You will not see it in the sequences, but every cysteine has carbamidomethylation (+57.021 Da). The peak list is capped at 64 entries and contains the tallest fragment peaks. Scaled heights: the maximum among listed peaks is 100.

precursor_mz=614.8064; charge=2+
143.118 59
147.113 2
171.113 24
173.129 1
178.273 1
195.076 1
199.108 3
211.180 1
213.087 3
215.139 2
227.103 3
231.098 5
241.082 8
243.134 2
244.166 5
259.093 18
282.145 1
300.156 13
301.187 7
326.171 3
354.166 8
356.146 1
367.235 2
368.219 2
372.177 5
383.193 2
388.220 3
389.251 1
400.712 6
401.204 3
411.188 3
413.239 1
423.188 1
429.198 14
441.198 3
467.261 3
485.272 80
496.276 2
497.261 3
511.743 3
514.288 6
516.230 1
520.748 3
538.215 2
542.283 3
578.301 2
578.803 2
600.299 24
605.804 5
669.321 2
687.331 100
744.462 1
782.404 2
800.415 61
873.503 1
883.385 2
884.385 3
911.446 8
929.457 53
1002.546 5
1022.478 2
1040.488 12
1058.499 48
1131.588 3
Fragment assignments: 147.113: y1 +K | 244.166: y2 +P | 301.187: y3 +G | 388.220: y4 +S | 485.272: y5 +P | 600.299: y6 +D | 687.331: y7 +S | 800.415: y8 +L | 400.712: y8²⁺ | 929.457: y9 +E | 1058.499: y10 +E | 171.113: b2 +GI | 300.156: b3 +E | 429.198: b4 +E | 542.283: b5 +L | 467.261: y5-H2O | 669.321: y7-H2O | 782.404: y8-H2O | 911.446: y9-H2O | 1040.488: y10-H2O | 520.748: y10-H2O²⁺ | 282.145: b3-H2O | 411.188: b4-H2O | 143.118: a2 | 401.204: a4 | 514.288: a5 | 605.804: precursor-H2O²⁺ | 213.087: int(DP) | 215.139: int(IE-CO) | 231.098: int(EE-CO) | 241.082: int(EE-H2O) | 243.134: int(IE) | 259.093: int(EE) | 354.166: int(IEE-H2O) | 372.177: int(IEE)
Peptide call: GIEELSDPSGPK (confident)
Mods: none
Monoisotopic mass: 1227.5983 Da
Mass error: -0.0 ppm
Share of listed intensity explained: 91%
Protein match: Ribosomal protein S6 kinase delta-1 (RPS6KC1, Q96S38)
Species: Homo sapiens
Order not fixed by the main ion series: G1-I2

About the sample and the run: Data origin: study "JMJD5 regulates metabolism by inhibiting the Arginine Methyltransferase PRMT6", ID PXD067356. Species listed for the study: Homo sapiens and Mus musculus. PAC digest on HILIC beads (KingFisher) with trypsin; nanoLC on 25 cm Aurora C18 column, 70 min gradient; Orbitrap Fusion Lumos, DIA mode (45 windows). Digestion was done with trypsin. Peptides were fragmented with HCD and the spectra were recorded on Orbitrap Fusion Lumos.